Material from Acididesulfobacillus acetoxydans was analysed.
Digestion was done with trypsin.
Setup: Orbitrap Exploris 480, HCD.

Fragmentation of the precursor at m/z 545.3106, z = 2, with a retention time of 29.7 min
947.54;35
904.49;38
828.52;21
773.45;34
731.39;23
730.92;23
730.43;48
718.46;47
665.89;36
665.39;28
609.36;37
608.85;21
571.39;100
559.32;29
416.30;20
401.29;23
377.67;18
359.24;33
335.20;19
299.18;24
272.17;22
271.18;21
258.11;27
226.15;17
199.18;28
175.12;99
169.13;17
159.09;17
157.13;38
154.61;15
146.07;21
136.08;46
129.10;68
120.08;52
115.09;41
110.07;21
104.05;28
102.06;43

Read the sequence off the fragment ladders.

Neutral mass 1088.607 Da (precursor m/z 545.3106, 2+).

Take water plus a proton (19.018) as the start and read the y series from the C-terminus:
y1 175.12: +156.10 = R
y3 401.29: +226.17 = perhaps L/I + L/I
y5 571.39: +170.10 = a gap that could be A + V, or G + L/I
y6 718.46: +147.07 = F
y8 947.54: +229.08 = a gap that could be D + N
Interval from the last y ion to the full peptide (MH+): 142.07 = perhaps A + A

So far the sequence reads <142.07><229.08>F<170.10><226.17>R, with masses in place of the unread parts.

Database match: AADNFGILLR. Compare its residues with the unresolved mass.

The gap of 142.07 is AA, calculated 142.074.
The gap of 229.08 is DN, calculated 229.070.
The gap of 170.10 is GI, calculated 170.106.
The gap of 226.17 is LL, calculated 226.168.
The whole peptide comes to 1088.598 Da, against 1088.607 measured.

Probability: 99%
Assignments: a2 at 115.09; imm F at 120.08; y1 at 175.12; b3 at 258.11; y2-NH3 at 271.18; y3 at 401.29; y5 at 571.39; y6 at 718.46; y8 at 947.54